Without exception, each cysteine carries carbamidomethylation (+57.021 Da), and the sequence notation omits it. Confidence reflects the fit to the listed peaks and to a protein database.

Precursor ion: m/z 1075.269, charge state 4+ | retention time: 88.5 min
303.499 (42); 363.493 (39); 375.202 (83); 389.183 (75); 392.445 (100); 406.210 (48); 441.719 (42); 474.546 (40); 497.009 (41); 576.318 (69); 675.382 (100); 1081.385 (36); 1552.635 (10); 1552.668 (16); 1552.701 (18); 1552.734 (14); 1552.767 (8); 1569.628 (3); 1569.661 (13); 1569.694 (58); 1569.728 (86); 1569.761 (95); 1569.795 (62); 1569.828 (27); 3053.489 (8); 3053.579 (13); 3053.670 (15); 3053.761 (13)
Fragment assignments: y3 406.210 | y5 576.318 | y6 675.382 | b3 375.202 | y3-NH3 389.183
Top candidate: NFLDTFWINPQYVVTVEDPDEDDDENKGTLIVGLMQK (prob. 60%) or something else (prob. 40%)
Neutral mass: 4297.047 Da

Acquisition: The origin of the sample is Schistosoma mansoni. The proteins were cleaved with trypsin.